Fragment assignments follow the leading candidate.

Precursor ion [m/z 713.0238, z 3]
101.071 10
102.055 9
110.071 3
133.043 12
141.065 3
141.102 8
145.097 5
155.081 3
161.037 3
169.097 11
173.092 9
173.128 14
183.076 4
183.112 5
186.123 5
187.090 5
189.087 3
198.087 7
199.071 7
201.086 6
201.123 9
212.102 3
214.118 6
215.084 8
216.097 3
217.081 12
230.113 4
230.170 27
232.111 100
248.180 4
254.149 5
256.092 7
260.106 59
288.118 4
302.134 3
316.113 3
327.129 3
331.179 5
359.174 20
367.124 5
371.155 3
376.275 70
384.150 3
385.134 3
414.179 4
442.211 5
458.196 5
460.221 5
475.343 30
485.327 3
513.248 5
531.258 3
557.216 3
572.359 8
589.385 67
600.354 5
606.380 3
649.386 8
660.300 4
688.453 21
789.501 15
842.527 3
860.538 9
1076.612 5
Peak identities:
376.275 → y_1 +K(+229.16)
475.343 → y_2 +V
589.385 → y_3 +N
688.453 → y_4 +V
789.501 → y_5 +T
860.538 → y_6 +A
1076.612 → y_8 +SE
260.106 → b_2 +C(+57.02)V
359.174 → b_3 +V
460.221 → b_4 +T
531.258 → b_5 +A
660.300 → b_6 +E
572.359 → y_3-NH3
842.527 → y_6-H2O
442.211 → b_4-H2O
513.248 → b_5-H2O
133.043 → a_1
232.111 → a_2
331.179 → a_3
145.097 → internal TA-CO
155.081 → internal TA-H2O
173.092 → internal TA
173.128 → internal VT-CO
183.076 → internal AE-H2O
183.112 → internal VT-H2O
186.123 → internal VN-CO
189.087 → internal SE-CO
198.087 → internal QS-H2O
199.071 → internal SE-H2O
201.086 → internal AE
201.123 → internal VT
212.102 → internal TQ-H2O
214.118 → internal VN
216.097 → internal QS
217.081 → internal SE
230.113 → internal TQ
288.118 → internal SEA
302.134 → internal TAE
316.113 → internal AED
101.071 → immonium Q
102.055 → immonium E
230.170 → cleaved tag
Leading candidate: C(+57.02)VVTAEDGTQSEATVNVK(+229.16) - 0.99
Calculated mass: 2136.0572 Da
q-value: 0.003
Stretches of unproven order: C1-V2, D7-Q10, S11-E12

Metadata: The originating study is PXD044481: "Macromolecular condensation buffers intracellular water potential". In terms of species, the sample is from Mus musculus. Sample conditions: material: primary lung fibroblasts; tmt channels: control, hypoosmotic, hyperosmotic, low temperature, high temperature (duplicates) mixed in one run. The sample was digested using trypsin. Tandem mass spectra were obtained on Q Exactive by means of HCD fragmentation.